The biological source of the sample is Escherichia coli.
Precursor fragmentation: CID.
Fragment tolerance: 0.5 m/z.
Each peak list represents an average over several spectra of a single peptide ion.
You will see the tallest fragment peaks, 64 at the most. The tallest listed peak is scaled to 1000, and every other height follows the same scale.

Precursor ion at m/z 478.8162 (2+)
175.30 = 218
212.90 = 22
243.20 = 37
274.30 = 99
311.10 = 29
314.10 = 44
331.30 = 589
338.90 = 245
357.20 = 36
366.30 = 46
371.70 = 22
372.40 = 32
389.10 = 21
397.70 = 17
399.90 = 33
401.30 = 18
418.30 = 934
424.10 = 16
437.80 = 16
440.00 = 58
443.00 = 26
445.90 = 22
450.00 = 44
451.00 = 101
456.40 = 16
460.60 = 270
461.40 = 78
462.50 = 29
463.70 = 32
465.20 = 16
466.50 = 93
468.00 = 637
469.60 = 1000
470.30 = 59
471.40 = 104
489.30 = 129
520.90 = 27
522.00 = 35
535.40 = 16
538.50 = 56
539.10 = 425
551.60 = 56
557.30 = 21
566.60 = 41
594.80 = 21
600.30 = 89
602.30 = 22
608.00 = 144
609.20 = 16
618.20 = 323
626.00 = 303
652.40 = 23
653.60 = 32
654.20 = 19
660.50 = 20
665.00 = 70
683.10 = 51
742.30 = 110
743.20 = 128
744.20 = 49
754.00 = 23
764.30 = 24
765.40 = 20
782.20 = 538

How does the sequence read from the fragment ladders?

Precursor m/z = 478.8162, charge = 2+, neutral mass = 955.618 Da.

Take water plus a proton (19.018) as the start and read the y series from the C-terminus:
y1 175.30: +156.28 = R
y2 274.30: +99.00 = V
y3 331.30: +57.00 = G
y4 418.30: +87.00 = S
y5 489.30: +71.00 = A
y6 602.30: +113.00 = L/I
Last y ion to whole peptide (MH+): 354.33 = residues not identified by this step

So far the sequence reads [354.33 Da]LASGVR, with masses in place of the unread parts. Any L could be I.

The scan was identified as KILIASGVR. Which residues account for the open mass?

The gap of 354.33 is KIL, calculated 354.263.
Total: 955.618 Da calculated, 955.618 Da from the precursor.

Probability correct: 0.98
Explained peaks:
  175.30 y(1)
  274.30 y(2)
  331.30 y(3)
  418.30 y(4)
  489.30 y(5)
  602.30 y(6)
  471.40 y(5)-H2O
  469.60 parent-H2O++